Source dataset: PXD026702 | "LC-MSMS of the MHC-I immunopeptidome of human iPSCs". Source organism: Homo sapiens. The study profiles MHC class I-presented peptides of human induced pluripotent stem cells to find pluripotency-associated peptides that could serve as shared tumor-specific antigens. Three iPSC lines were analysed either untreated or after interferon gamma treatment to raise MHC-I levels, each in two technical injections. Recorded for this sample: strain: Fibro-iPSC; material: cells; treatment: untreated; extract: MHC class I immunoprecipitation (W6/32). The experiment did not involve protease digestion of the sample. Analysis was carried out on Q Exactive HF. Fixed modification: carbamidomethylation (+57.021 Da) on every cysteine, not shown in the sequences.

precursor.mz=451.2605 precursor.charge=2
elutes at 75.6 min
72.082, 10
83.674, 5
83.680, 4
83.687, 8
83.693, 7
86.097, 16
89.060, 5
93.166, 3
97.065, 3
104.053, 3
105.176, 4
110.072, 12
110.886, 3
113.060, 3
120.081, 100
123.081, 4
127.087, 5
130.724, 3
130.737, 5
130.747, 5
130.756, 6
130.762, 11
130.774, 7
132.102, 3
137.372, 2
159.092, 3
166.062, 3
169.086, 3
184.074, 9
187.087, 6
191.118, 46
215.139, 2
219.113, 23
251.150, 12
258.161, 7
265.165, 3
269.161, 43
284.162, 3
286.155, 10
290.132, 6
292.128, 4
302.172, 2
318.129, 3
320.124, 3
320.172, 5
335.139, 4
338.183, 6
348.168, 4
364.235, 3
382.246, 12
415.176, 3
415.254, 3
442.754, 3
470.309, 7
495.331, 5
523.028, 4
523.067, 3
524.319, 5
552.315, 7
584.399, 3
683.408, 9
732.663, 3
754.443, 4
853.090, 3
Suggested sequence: FASTILHL 0.99
Elemental formula: C43H68N10O11 | Theoretical neutral mass: 900.5069 Da | Precursor error: -0.5 ppm | Matched intensity: 57% | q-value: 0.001
What each peak is:
86.097	L/I immonium
110.072	H immonium
120.081	F immonium
132.102	y1+
191.118	a2+
215.139	int. TI
219.113	b2+
251.150	y2-H2O+
269.161	y2+
284.162	int. STI-H2O
302.172	int. STI
364.235	y3-H2O+
382.246	y3+
415.254	int. STIL
442.754	precursor-NH3++
495.331	y4+
683.408	y6+
754.443	y7+